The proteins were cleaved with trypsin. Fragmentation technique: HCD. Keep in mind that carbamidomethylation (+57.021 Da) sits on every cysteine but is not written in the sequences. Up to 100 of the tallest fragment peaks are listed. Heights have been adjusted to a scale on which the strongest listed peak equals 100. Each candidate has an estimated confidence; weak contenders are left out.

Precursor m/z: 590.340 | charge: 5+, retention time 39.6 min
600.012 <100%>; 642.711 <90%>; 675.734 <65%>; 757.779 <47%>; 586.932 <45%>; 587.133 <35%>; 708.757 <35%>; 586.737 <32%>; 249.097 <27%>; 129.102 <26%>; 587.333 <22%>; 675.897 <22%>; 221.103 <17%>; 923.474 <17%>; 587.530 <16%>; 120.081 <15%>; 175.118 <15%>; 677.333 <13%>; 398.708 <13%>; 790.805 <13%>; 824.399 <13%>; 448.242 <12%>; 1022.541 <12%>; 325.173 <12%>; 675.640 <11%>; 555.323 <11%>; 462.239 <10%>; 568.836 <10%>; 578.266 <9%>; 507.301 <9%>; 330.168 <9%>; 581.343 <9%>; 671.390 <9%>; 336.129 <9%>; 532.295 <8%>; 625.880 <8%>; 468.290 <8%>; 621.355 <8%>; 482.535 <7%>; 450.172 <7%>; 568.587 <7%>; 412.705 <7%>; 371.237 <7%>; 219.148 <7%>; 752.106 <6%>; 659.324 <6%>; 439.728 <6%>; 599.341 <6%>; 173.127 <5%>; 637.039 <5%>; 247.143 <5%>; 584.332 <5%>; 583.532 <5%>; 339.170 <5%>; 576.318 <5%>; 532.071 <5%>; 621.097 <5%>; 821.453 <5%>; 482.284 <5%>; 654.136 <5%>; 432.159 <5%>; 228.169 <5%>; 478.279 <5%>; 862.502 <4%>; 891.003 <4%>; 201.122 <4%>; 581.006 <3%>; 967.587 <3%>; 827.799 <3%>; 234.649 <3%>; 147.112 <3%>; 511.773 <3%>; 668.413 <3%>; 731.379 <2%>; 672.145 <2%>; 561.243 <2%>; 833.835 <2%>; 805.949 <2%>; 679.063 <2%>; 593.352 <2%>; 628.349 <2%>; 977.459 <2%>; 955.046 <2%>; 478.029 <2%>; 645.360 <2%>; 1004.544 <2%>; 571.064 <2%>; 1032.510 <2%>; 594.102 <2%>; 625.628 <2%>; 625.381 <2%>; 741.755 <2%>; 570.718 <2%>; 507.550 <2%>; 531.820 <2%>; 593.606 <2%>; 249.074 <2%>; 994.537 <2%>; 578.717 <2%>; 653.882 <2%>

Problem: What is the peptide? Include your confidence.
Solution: (pyro)-QHSNKVFVVKGLSSSSRRSLVISPPVR, 90%

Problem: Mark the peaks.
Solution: 120.08 = immonium F, 173.13 = internal LS-CO, 175.12 = y1, 201.12 = internal LS, 219.15 = internal VF-CO, 221.10 = a2, 228.17 = internal KV, 234.65 = y4++, 247.14 = internal VF, 249.10 = b2, 330.17 = b6-H2O++, 336.13 = b3, 339.17 = b6++, 371.24 = y3, 412.71 = b7++, 432.16 = b4-H2O, 450.17 = b4, 462.24 = b8++, 468.29 = y4, 511.77 = b9++, 555.32 = y5, 561.24 = b5-NH3, 578.27 = b5, 581.01 = y16+++, 586.74 = prec-H2O^5, 586.93 = prec-NH3^5, 587.13 = prec-NH3^5 isotope, 587.33 = prec-NH3^5 2nd isotope, 587.53 = prec-NH3^5 3rd isotope, 600.01 = y17+++, 642.71 = y18+++, 659.32 = b6-H2O, 668.41 = y6, 675.73 = y19+++, 677.33 = b6, 708.76 = y20+++, 757.78 = y21+++, 790.81 = y22+++, 805.95 = y15-NH3++, 824.40 = b7, 891.00 = y17-NH3++, 923.47 = b8, 955.05 = y18-NH3++, 967.59 = y9, 994.54 = a9, 1022.54 = b9

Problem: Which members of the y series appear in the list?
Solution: y1, y3, y4, y5, y6, y9, y16, y17, y18, y19, y20, y21 and y22.

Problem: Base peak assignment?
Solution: The peak at m/z 600.012 is y17+++: the last 17 residues (GLSSSSRRSLVISPPVR), charge 3+.

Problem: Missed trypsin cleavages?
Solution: Number missed: 4, directly after K5, K10, R17 and R18.

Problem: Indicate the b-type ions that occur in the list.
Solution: b2, b3, b4, b5, b6, b7, b8 and b9.